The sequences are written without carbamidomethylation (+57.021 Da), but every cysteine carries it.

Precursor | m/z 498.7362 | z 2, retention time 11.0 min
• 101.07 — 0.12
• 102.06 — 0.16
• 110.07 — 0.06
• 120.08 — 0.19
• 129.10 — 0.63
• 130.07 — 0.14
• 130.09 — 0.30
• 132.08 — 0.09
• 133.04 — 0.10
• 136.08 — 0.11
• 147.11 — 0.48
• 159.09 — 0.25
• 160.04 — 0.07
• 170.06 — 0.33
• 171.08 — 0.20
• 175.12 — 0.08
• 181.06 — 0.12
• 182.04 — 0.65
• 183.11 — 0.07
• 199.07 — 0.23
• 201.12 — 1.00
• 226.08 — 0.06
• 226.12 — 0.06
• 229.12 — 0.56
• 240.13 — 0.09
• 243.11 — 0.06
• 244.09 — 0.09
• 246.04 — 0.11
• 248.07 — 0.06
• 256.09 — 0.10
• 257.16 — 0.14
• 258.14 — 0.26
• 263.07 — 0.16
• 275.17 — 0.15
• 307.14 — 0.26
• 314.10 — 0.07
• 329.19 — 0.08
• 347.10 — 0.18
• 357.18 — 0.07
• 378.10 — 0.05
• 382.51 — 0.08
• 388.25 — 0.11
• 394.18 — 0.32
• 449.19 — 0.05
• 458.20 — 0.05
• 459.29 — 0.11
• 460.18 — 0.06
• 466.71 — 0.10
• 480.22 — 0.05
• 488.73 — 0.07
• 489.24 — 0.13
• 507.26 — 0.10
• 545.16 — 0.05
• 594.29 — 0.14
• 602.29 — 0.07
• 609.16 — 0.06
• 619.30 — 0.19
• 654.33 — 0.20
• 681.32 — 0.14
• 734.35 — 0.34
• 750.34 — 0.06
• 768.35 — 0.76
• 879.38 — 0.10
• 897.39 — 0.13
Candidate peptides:
  VESSSLSCK [near certain]
PTMs: only the fixed ones
Molecular formula: C39H69N11O17S
Error: -1.5 ppm
Cleavages seen: 8 of 8
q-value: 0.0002
Source protein: A disintegrin and metalloproteinase with thrombospondin motifs 13 (adamts13, A0A1S3NJZ7)
Protein's organism: Salmo salar
Measured neutral mass: 995.458 Da
Assignments:
• 101.07 — 0.12 = ?
• 102.06 — 0.16 = imm E
• 110.07 — 0.06 = ?
• 120.08 — 0.19 = ?
• 129.10 — 0.63 = y1-H2O
• 130.07 — 0.14 = ?
• 130.09 — 0.30 = y1-NH3
• 132.08 — 0.09 = ?
• 133.04 — 0.10 = imm C(cam)
• 136.08 — 0.11 = ?
• 147.11 — 0.48 = y1
• 159.09 — 0.25 = ?
• 160.04 — 0.07 = ?
• 170.06 — 0.33 = ?
• 171.08 — 0.20 = ?
• 175.12 — 0.08 = ?
• 181.06 — 0.12 = ?
• 182.04 — 0.65 = ?
• 183.11 — 0.07 = ?
• 199.07 — 0.23 = ?
• 201.12 — 1.00 = a2
• 226.08 — 0.06 = ?
• 226.12 — 0.06 = ?
• 229.12 — 0.56 = b2
• 240.13 — 0.09 = ?
• 243.11 — 0.06 = ?
• 244.09 — 0.09 = ?
• 246.04 — 0.11 = ?
• 248.07 — 0.06 = ?
• 256.09 — 0.10 = ?
• 257.16 — 0.14 = ?
• 258.14 — 0.26 = ?
• 263.07 — 0.16 = ?
• 275.17 — 0.15 = ?
• 307.14 — 0.26 = y2
• 314.10 — 0.07 = ?
• 329.19 — 0.08 = ?
• 347.10 — 0.18 = ?
• 357.18 — 0.07 = ?
• 378.10 — 0.05 = ?
• 382.51 — 0.08 = ?
• 388.25 — 0.11 = ?
• 394.18 — 0.32 = y3
• 449.19 — 0.05 = ?
• 458.20 — 0.05 = ?
• 459.29 — 0.11 = ?
• 460.18 — 0.06 = ?
• 466.71 — 0.10 = ?
• 480.22 — 0.05 = ?
• 488.73 — 0.07 = ?
• 489.24 — 0.13 = ?
• 507.26 — 0.10 = y4
• 545.16 — 0.05 = ?
• 594.29 — 0.14 = y5
• 602.29 — 0.07 = ?
• 609.16 — 0.06 = ?
• 619.30 — 0.19 = ?
• 654.33 — 0.20 = ?
• 681.32 — 0.14 = y6
• 734.35 — 0.34 = ?
• 750.34 — 0.06 = y7-H2O
• 768.35 — 0.76 = y7
• 879.38 — 0.10 = y8-H2O
• 897.39 — 0.13 = y8
Probable second peptide in the scan: DM[Oxidation]DCAIQK/2 at m/z 498.71, with 263.07 is b2 | 275.17 is y2 | 378.10 is b3 | 388.25 is y3 | 459.29 is y4 | 609.16 is b5 | 734.35 is y6

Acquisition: The sample derives from Salmo salar. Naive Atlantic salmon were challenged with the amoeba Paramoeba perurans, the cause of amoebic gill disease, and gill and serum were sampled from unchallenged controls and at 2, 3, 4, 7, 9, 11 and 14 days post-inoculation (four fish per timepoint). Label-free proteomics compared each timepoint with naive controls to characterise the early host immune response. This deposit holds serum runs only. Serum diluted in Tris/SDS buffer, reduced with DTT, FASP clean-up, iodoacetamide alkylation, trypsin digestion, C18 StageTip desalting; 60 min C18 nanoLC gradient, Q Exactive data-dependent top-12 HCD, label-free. The sample: material: blood serum. Cleaved with trypsin. For these measurements the instrument was Q Exactive and fragmentation was done by HCD.